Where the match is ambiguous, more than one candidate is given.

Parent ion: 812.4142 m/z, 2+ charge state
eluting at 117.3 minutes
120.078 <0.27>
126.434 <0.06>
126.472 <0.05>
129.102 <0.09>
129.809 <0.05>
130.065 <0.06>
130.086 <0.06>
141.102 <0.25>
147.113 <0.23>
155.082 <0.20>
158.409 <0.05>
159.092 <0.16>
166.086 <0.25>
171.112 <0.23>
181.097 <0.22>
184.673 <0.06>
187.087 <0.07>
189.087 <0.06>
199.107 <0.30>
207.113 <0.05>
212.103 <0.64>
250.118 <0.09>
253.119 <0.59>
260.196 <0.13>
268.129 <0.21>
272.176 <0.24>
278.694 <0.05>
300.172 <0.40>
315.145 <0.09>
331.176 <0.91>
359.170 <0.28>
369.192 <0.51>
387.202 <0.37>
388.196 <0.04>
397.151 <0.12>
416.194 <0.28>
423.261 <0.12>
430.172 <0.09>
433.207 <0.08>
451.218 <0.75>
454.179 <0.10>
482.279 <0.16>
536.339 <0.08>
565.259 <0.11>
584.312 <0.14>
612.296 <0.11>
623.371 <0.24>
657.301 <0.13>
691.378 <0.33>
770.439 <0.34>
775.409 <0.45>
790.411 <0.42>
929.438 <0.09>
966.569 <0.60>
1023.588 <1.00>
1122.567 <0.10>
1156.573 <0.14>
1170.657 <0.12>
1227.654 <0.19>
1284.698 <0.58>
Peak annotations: 147.113 -> y1; 260.196 -> y2; 423.261 -> y3; 536.339 -> y4; 623.371 -> y5; 770.439 -> y6; 966.569 -> y8; 1023.588 -> y9; 1170.657 -> y10; 1227.654 -> y11; 1284.698 -> y12; 691.378 -> y13²⁺; 397.151 -> b4; 454.179 -> b5; 129.102 -> y1-H2O; 130.086 -> y1-NH3; 212.103 -> internal-PGG; 359.170 -> internal-PGGF; 416.194 -> internal-PGGFG
Candidate: [-17.0265]-QMPGGFGPVFSLYLK (0.99)
Elemental formula: C79H114N16O19S | Bonds covered: 12 of 14 | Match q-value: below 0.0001 | Protein: Uncharacterized protein (SMACR_00458, A0A8S8ZR84)

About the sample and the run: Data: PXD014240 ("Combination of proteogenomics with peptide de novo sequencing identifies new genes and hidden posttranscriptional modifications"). In terms of species, the sample is from Sordaria macrospora. The sample: strain: R19027 (wild type); genotype: wild type; genome: PRJNA391581; material: mycelium; time: 7 days; medium: BMM liquid medium; method: trypsin digestion, pH 8. Digestion was done with trypsin.